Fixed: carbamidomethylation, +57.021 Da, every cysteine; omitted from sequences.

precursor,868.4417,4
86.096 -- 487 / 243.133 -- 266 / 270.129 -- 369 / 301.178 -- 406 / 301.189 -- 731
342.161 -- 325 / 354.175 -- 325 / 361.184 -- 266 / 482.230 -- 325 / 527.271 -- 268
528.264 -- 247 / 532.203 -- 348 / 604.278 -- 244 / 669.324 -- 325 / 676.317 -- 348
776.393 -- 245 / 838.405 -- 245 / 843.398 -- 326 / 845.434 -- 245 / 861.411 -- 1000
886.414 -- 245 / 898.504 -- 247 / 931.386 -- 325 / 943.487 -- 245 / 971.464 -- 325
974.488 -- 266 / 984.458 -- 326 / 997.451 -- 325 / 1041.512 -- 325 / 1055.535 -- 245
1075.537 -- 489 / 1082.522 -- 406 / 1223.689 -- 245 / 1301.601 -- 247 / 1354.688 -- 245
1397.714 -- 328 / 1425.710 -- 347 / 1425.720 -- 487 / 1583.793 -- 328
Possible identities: {"ADNENRVGQVTGLAWTEVGGDLLTIETACVPGK": "60%"}
Interpreted peaks: {"y_3 +PGK": 301.189, "y_8": 861.411, "y_9 +I": 974.488, "y_10 +T": 1075.537, "b_9": 984.458, "b_13": 1354.688, "b_14 +A": 1425.710, "y_8-H2O": 843.398, "b_13-NH3++": 669.324, "a_14": 1397.714, "imm. L/I": 86.096}

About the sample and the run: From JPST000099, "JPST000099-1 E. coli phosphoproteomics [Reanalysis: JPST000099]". Sample species: Escherichia coli. Conditions of this sample: extract: phosphopeptide enrichment. enzyme=trypsin. Data were collected on TripleTOF 5600.